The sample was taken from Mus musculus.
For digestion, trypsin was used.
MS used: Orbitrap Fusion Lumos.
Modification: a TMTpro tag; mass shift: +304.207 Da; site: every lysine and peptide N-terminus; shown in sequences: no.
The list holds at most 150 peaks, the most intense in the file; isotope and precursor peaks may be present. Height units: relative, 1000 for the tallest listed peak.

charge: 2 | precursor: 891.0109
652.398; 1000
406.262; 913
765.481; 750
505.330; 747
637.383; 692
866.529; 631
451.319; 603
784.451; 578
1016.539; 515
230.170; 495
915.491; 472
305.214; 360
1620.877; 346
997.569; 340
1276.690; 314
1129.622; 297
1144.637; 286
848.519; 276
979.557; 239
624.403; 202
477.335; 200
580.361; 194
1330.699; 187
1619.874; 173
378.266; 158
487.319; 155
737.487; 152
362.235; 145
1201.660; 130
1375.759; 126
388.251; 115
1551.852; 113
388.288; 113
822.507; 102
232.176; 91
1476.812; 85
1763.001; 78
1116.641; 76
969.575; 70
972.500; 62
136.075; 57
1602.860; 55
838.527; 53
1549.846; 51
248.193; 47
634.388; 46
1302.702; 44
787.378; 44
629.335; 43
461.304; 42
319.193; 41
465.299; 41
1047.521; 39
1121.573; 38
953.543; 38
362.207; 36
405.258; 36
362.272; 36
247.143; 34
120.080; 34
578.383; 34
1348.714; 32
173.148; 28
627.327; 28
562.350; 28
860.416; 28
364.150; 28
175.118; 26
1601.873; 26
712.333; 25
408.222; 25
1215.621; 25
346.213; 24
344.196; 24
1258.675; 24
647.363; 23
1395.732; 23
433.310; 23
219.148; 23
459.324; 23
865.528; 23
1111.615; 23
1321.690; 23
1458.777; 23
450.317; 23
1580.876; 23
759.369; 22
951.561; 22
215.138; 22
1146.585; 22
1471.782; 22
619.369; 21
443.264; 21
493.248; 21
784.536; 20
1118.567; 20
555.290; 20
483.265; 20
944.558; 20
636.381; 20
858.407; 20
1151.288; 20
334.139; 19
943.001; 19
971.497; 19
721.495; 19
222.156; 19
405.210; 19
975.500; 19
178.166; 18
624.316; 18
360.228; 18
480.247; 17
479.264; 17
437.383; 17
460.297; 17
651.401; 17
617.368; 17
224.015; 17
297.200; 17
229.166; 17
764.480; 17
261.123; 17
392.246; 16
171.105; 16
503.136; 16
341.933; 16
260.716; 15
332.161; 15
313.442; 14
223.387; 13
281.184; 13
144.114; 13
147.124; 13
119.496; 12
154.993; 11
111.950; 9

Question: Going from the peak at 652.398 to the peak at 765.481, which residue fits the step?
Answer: A difference of 113.083 is observed; it matches leucine or isoleucine (L/I), residue mass 113.084.

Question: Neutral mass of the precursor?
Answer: First m/z − 1.00728, then × 2: 1780.007 Da.

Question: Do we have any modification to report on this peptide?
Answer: No, nothing to report.

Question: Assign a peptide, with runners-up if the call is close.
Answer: TVFLTMFGEK
How sure: near certain, 99%

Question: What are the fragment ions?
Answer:
652.40: b3
406.26: b1
765.48: b4
505.33: b2
637.38: y3
866.53: b5
451.32: y1
784.45: y4
1016.54: y6
915.49: y5
305.21: whole tag
997.57: b6
1276.69: y8
1129.62: y7
1144.64: b7
848.52: b5-H2O
979.56: b6-H2O
624.40: a3
477.34: a2
580.36: y2
1330.70: b9
378.27: a1
487.32: b2-H2O
737.49: a4
1201.66: b8
1375.76: y9
1116.64: a7
969.58: a6
634.39: b3-H2O
1302.70: a9
362.21: int(FLT)
247.14: int(VF)
120.08: immonium F
562.35: y2-H2O
344.20: int(FLT-H2O)
1258.68: y8-H2O
433.31: y1-H2O
219.15: int(VF-CO)
1111.62: y7-H2O
215.14: int(LT)
619.37: y3-H2O
493.25: int(FLTM)
334.14: int(FGE)
360.23: int(VFL)

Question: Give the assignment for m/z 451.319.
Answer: The peak at m/z 451.319 is y1: the last residue (K), charge 1+.

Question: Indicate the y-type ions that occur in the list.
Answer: y1, y2, y3, y4, y5, y6, y7, y8 and y9.

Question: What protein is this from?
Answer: Myosin regulatory light chain 2, ventricular/cardiac muscle isoform (Myl2, P51667), residues 80 to 89; the same sequence is also encoded elsewhere (other genes: 3).

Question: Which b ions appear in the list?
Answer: b1, b2, b3, b4, b5, b6, b7, b8 and b9.